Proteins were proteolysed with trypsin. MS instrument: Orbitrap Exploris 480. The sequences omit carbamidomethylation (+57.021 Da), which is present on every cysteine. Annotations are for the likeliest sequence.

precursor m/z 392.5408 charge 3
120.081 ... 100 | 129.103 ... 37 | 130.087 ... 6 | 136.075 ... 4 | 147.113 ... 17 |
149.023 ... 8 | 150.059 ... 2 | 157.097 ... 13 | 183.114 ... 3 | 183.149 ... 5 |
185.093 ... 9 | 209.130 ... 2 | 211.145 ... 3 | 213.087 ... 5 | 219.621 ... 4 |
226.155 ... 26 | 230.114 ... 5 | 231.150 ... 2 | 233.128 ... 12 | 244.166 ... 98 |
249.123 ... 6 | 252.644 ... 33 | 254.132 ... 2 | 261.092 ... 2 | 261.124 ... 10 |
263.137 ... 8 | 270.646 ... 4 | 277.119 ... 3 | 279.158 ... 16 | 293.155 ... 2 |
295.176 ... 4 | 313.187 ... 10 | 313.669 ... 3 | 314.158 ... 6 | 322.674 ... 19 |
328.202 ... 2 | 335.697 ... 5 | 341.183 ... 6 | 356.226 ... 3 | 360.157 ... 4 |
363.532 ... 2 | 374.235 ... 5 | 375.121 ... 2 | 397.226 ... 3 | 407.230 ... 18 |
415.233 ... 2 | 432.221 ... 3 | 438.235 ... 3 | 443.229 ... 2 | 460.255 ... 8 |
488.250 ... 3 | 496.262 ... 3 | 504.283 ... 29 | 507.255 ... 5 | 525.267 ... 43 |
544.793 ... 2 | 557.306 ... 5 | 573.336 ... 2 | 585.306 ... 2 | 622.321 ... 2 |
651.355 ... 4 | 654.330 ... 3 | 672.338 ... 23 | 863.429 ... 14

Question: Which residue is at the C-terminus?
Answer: Residue: lysine (K).

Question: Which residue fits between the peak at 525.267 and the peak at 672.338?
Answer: Peak-to-peak difference 147.071; matches phenylalanine (F), residue mass 147.068.

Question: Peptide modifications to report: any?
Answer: Negative.

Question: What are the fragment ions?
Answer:
147.113	y1
244.166	y2
407.230	y3
504.283	y4
252.644	y4++
651.355	y5
863.429	y7
432.221	y7++
496.262	y8++
544.793	y9++
363.532	y9+++
185.093	b2
313.187	b3
157.097	b3++
525.267	b5
263.137	b5++
672.338	b6
129.103	y1-H2O
130.087	y1-NH3
226.155	y2-H2O
295.176	b3-H2O
507.255	b5-H2O
254.132	b5-H2O++
654.330	b6-H2O
213.087	int PD
233.128	int PY-CO
261.124	int PY
341.183	int KPD
360.157	int PDF
438.235	int PKPD
488.250	int KPDF
585.306	int PKPDF
120.081	imm F
136.075	imm Y

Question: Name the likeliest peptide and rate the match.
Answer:
* SPKPDFPYPK, firm